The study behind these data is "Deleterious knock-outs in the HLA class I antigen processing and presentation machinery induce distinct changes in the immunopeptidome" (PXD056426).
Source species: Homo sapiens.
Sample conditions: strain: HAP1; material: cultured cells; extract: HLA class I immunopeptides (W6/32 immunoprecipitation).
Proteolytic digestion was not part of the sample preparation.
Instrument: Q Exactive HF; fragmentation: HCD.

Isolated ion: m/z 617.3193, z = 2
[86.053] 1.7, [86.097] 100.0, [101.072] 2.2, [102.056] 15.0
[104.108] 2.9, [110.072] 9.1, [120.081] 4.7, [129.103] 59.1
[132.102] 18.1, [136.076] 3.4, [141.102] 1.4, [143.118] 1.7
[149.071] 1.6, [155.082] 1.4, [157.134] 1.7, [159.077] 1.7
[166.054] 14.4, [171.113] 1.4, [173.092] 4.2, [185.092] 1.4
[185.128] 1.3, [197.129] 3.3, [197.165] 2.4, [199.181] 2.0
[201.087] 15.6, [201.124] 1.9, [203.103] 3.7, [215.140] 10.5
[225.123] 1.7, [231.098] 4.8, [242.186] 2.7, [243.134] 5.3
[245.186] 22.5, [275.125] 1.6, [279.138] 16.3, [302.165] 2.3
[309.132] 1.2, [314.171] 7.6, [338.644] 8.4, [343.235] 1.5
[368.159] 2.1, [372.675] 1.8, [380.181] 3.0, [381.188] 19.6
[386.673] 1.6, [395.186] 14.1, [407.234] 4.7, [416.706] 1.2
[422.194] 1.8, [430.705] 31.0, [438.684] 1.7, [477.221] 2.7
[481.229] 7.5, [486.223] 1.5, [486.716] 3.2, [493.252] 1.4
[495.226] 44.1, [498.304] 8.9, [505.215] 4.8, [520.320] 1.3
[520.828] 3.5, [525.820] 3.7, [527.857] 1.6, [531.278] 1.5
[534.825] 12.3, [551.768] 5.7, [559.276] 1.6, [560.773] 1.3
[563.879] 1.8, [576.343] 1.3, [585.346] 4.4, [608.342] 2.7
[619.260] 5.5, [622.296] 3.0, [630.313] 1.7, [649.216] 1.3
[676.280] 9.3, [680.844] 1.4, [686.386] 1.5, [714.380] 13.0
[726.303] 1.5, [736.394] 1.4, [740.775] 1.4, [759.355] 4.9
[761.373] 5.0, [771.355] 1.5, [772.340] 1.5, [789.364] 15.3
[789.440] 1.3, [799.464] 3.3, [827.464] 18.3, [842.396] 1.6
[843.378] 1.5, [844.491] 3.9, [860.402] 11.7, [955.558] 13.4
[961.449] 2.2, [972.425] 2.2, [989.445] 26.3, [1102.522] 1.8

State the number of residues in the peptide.
Number of residues: 11.

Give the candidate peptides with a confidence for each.
TEHHNGIAELL
Match probability: 99%

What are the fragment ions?
ion	m/z
immonium L/I	86.097
immonium E	102.056
immonium H	110.072
y1	132.102
internal GI-CO	143.118
internal IA-CO	157.134
internal GI	171.113
internal AE-CO	173.092
internal IA	185.128
internal AE	201.087
a2	203.103
internal EL-CO	215.140
internal EL-H2O	225.123
b2	231.098
internal EL	243.134
y2	245.186
internal HH	275.125
internal HNG	309.132
internal IAE	314.171
b6++	338.644
b3	368.159
b7-NH3++	386.673
b7++	395.186
b8-NH3++	422.194
b8++	430.705
a4	477.221
b9-H2O++	486.223
b9-NH3++	486.716
b9++	495.226
b4	505.215
b10++	551.768
b5	619.260
b6	676.280
a7	761.373
b7-H2O	771.355
b7-NH3	772.340
b7	789.364
b8-H2O	842.396
b8-NH3	843.378
b8	860.402
a9	961.449
b9-NH3	972.425
b9	989.445
b10	1102.522

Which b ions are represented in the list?
b2, b3, b4, b5, b6, b7, b8, b9 and b10.

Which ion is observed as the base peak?
m/z 86.097 is labelled immonium L/I, which refers to the immonium ion of leucine or isoleucine.

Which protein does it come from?
Serine/threonine-protein phosphatase 2A 56 kDa regulatory subunit delta isoform (PPP2R5D, Q14738), residues 291 to 301 (not unique: other genes encoding it, 1).

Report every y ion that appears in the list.
y1 and y2.